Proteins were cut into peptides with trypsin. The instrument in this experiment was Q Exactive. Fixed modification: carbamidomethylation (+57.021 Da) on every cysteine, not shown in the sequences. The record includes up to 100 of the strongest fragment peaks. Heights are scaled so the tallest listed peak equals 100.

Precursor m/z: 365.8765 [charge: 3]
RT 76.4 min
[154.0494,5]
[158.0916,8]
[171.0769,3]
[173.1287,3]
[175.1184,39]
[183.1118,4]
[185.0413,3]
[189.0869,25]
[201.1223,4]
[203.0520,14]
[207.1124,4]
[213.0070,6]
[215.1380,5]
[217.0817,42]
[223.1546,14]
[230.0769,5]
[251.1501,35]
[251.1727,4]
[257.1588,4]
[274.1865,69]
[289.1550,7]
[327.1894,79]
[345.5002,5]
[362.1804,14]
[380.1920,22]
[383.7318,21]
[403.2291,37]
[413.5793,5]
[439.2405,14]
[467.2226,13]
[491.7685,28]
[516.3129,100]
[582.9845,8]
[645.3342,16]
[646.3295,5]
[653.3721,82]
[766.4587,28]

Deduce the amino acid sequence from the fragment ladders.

The precursor appears at m/z 365.8765 with charge 3+; its neutral mass is 1094.608 Da.

y series from the C-terminal end, starting value H2O + H+ (19.018):
y1 175.1184: +156.1006 = R
y2 274.1865: +99.0681 = V
y3 403.2291: +129.0426 = E
y4 516.3129: +113.0838 = L/I
y5 653.3721: +137.0592 = H
y6 766.4587: +113.0866 = L/I
MH+ minus the last y ion: 329.16 = an open gap

Sequence with mass gaps: [329.16 Da]LHLEVR. L is written for L/I.

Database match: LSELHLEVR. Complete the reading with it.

LSE accounts for the 329.16 gap (calc. 329.159).
Its calculated mass is 1094.608 Da, and the precursor gives 1094.608.

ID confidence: near certain, 99%
Explained peaks: 516.3129 [y4], 653.3721 [y5], 327.1894 [y5²⁺], 274.1865 [y2], 217.0817 [int SE], 175.1184 [y1], 403.2291 [y3], 251.1501 [int LH], 766.4587 [y6], 491.7685 [y8²⁺], 189.0869 [int SE-CO], 380.1920 [int ELH], 383.7318 [y6²⁺], 362.1804 [int ELH-H2O], 223.1546 [int LH-CO], 467.2226 [int SELH], 158.0916 [y1-NH3], 201.1223 [b2], 257.1588 [y2-NH3], 183.1118 [b2-H2O], 173.1287 [a2]